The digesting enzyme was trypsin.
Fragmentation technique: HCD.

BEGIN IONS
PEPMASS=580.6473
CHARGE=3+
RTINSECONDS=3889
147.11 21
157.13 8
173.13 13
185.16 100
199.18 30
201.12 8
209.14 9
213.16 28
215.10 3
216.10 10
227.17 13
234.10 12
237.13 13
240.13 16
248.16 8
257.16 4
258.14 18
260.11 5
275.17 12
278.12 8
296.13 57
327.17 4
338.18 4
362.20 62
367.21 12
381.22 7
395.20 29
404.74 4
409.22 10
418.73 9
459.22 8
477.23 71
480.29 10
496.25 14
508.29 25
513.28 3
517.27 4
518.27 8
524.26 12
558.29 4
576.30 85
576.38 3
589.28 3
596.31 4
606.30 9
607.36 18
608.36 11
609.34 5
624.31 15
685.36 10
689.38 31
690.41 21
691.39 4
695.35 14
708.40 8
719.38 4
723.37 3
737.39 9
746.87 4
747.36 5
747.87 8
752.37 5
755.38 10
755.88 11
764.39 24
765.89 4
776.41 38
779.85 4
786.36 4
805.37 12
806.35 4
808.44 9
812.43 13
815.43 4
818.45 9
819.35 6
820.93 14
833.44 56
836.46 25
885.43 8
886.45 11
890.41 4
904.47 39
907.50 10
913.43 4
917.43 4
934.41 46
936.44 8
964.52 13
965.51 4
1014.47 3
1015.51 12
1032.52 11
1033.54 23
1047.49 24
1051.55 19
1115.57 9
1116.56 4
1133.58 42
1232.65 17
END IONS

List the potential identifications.
VLGTHVTQAGSLVDSQK (confidence 0.99)

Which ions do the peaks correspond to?
- y1, 147.11
- y2, 275.17
- y3, 362.20
- y4, 477.23
- y5, 576.30
- y6, 689.38
- y7, 776.41
- y8, 833.44
- y9, 904.47
- y10, 1032.52
- y11, 1133.58
- y12, 1232.65
- y13++, 685.36
- y15++, 764.39
- y16++, 820.93
- b2, 213.16
- b5, 508.29
- b6, 607.36
- b7, 708.40
- b8, 836.46
- b8++, 418.73
- b9, 907.50
- b10, 964.52
- b11, 1051.55
- y2-H2O, 257.16
- y2-NH3, 258.14
- y4-H2O, 459.22
- y5-H2O, 558.29
- y8-H2O, 815.43
- y9-H2O, 886.45
- y10-NH3, 1015.51
- y11-H2O, 1115.57
- y11-NH3, 1116.56
- y15-H2O++, 755.38
- y15-NH3++, 755.88
- y16-NH3++, 812.43
- b8-H2O, 818.45
- b11-H2O, 1033.54
- b11-H2O++, 517.27
- a2, 185.16
- a5, 480.29
- int VT-CO, 173.13
- int VT, 201.12
- int HV-CO, 209.14
- int VD, 215.10
- int SQ, 216.10
- int HV, 237.13
- int GTH-H2O, 278.12
- int GTH, 296.13
- int THV, 338.18
- int GTHV, 395.20
- int LGTH, 409.22

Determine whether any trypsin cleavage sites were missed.
Missed sites: 0.

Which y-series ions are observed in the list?
y1, y2, y3, y4, y5, y6, y7, y8, y9, y10, y11, y12, y13, y15 and y16.